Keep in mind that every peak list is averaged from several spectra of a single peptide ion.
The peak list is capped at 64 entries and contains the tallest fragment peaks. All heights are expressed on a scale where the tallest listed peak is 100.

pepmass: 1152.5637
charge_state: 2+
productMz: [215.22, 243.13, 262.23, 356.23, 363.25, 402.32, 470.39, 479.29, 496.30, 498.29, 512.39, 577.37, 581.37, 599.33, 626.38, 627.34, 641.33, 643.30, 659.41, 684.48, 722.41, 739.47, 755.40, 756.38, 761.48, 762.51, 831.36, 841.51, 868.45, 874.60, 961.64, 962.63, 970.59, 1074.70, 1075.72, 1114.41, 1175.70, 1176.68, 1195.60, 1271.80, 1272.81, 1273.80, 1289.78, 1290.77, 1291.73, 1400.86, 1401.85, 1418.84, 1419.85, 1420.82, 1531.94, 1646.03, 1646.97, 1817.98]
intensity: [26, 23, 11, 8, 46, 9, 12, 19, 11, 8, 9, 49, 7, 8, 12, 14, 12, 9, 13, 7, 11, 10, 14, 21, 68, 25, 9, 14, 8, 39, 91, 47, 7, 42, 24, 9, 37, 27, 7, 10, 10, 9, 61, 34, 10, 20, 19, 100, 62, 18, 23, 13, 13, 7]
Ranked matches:
  LEEDGDNIENTLSLALVDTSR (99%)
PTMs: none; Backbone bonds with an ion: 14 of 20; Order not shown by the fragments: L1-E2, E3-D4, G5-D6, A15-L16, V17-D18, S20-R21
What each peak is: 215.22 -> a(2)+, 243.13 -> b(2)+, 262.23 -> y(2)+, 363.25 -> y(3)+, 577.37 -> y(5)+, 641.33 -> b(6)-H2O+, 659.41 -> b(6)+, 755.40 -> b(7)-H2O+, 756.38 -> b(7)-NH3+, 761.48 -> y(7)+, 762.51 -> y(7)+ iso1, 868.45 -> b(8)-H2O+, 874.60 -> y(8)+, 961.64 -> y(9)+, 962.63 -> y(9)+ iso1, 1074.70 -> y(10)+, 1075.72 -> y(10)+ iso1, 1175.70 -> y(11)+, 1176.68 -> y(11)+ iso1, 1271.80 -> y(12)-H2O+, 1272.81 -> y(12)-NH3+, 1273.80 -> y(12)-NH3+ iso1, 1289.78 -> y(12)+, 1290.77 -> y(12)+ iso1, 1400.86 -> y(13)-H2O+, 1401.85 -> y(13)-H2O+ iso1, 1418.84 -> y(13)+, 1419.85 -> y(13)+ iso1, 1531.94 -> y(14)+, 1646.03 -> y(15)+, 1646.97 -> y(15)+ iso1, 1817.98 -> y(17)+

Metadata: organism=Zea mays. Fragmentation = HCD. MS2 resolution: low (0.5 m/z tolerance).